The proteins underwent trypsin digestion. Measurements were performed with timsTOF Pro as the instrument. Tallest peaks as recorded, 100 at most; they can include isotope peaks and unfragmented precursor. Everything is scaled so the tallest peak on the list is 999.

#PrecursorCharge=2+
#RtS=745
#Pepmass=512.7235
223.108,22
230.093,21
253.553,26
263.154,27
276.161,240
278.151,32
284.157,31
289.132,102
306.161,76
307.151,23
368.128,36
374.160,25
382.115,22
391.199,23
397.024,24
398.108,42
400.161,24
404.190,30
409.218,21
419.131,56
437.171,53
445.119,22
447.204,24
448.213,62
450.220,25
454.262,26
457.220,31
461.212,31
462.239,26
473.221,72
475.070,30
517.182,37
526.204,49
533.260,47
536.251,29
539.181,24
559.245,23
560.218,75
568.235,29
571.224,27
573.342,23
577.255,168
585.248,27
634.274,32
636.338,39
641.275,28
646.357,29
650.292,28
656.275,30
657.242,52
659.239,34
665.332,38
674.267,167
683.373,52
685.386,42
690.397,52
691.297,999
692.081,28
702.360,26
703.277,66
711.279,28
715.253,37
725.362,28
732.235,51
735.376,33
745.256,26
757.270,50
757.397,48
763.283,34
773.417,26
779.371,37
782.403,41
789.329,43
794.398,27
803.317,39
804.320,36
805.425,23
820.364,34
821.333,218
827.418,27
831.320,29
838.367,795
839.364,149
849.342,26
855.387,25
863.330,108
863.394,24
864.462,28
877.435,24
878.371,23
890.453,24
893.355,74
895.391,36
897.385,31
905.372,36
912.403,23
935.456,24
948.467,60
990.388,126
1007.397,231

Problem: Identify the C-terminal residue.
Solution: R, arginine.

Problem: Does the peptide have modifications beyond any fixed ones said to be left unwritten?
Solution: None to report.

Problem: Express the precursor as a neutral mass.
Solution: Using (m/z − 1.00728) × 2, the mass is 1023.432 Da.

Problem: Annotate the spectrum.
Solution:
| m/z | ion |
|---|---|
| 276.161 | y2+ +TR |
| 391.199 | y3+ +D |
| 448.213 | y4+ +G |
| 577.255 | y5+ +E |
| 289.132 | y5++ |
| 691.297 | y6+ +N |
| 838.367 | y7+ +F |
| 374.160 | y3-NH3+ |
| 559.245 | y5-H2O+ |
| 674.267 | y6-NH3+ |
| 820.364 | y7-H2O+ |
| 821.333 | y7-NH3+ |
| 560.218 | b4-NH3+ |
| 306.161 | a2+ |
| 839.364 | y7+ iso1 |

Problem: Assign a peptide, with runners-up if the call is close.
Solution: WFNEGDTR
Assignment confidence: 99%

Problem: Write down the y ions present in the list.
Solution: y2, y3, y4, y5, y6 and y7.